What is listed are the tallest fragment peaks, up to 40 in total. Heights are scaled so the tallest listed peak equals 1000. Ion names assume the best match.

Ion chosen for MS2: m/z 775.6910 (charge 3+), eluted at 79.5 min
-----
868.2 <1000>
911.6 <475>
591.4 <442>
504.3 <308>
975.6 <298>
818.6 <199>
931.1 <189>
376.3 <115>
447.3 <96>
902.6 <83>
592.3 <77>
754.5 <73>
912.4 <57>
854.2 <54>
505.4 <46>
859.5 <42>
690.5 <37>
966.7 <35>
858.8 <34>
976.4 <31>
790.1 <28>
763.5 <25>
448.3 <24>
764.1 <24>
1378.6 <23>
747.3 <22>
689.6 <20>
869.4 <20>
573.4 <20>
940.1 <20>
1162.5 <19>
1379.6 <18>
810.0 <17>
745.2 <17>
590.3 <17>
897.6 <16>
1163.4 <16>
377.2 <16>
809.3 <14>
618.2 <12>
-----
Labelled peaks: b16 2+ 868.2 | b17 2+ 911.6 | y4 591.4 | y3 504.3 | b19 2+ 975.6 | y6 or b15 2+ 818.6 | b18-H2O 2+ 931.1 | y1 376.3 | y2 447.3 | b17-H2O 2+ 902.6 | y4 isotope 592.3 | b14 2+ 754.5 | y3 isotope 505.4 | y5 690.5 | b16-H2O 2+ 858.8 | y13 2+ 790.1 | y2 isotope 448.3 | b13 1378.6 | b7 747.3 | b11 1162.5 | b13 isotope 1379.6 | b11 isotope 1163.4 | y1 isotope 377.2
Best hit: [Acetyl]-SESNSAEGSDRSEEQVSGAK[TMT6plex], 99%
Modified residues: acetylation on the N-terminus and a TMT 6/10/11-plex tag on K20
Molecular formula: C88[13C]4H150N27[15N]O42
Theoretical neutral mass: 2324.0567 Da
Mass error: -2.4 ppm
Source protein: 2-hydroxyacyl-CoA lyase 1 (Hacl1, Q8CHM7)
Residues: 2-21
Taxon: Rattus norvegicus
Precursor neutral mass: 2324.051 Da

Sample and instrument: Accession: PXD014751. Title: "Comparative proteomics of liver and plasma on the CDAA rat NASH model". Organism(s): Rattus norvegicus. The proteins were cleaved with trypsin. The mass spectrometer used was Orbitrap Fusion Lumos, with CID as the fragmentation method. Expect fragment mass errors of up to 0.5 m/z.